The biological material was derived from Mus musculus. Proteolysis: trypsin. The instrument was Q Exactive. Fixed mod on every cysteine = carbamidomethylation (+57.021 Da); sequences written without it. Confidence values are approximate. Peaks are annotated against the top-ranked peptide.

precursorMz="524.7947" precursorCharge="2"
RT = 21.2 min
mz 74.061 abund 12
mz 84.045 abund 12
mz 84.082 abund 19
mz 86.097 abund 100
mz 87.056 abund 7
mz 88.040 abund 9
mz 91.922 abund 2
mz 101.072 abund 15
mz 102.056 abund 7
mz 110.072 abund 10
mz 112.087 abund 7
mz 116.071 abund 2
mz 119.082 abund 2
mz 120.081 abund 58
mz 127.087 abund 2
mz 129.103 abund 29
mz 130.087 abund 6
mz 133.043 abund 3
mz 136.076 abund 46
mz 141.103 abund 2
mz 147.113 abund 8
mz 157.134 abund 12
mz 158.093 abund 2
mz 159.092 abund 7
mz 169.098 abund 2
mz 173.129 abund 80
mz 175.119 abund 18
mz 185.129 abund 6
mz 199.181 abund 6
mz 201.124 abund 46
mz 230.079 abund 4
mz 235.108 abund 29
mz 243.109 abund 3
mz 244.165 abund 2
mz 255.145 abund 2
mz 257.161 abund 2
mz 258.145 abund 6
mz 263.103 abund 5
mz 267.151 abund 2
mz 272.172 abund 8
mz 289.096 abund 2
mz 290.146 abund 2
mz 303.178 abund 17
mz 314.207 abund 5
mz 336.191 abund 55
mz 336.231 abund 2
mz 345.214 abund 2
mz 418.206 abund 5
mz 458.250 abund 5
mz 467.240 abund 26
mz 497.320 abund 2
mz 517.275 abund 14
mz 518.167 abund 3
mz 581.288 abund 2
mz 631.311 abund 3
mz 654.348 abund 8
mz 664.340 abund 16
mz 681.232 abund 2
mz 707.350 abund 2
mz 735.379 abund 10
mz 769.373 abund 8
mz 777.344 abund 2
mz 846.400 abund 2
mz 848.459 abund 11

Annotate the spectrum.
147.11 is y1 +K, 517.28 is y5, 664.34 is y6 +F, 735.38 is y7 +A, 848.46 is y8 +I, 201.12 is b2 +TV, 314.21 is b3 +I, 129.10 is y1-H2O, 130.09 is y1-NH3, 257.16 is y2-H2O, 258.15 is y2-NH3, 74.06 is a1, 173.13 is a2, 157.13 is internal IA-CO, 185.13 is internal IA, 243.11 is internal GGQ, 84.05 is imm(Q-NH3), 84.08 is imm(K-NH3), 86.10 is imm(L/I), 101.07 is imm(Q), 120.08 is imm(F)

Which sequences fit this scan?
TVIAFGGQQK
Chance of being right: 99%
Other contenders: n/a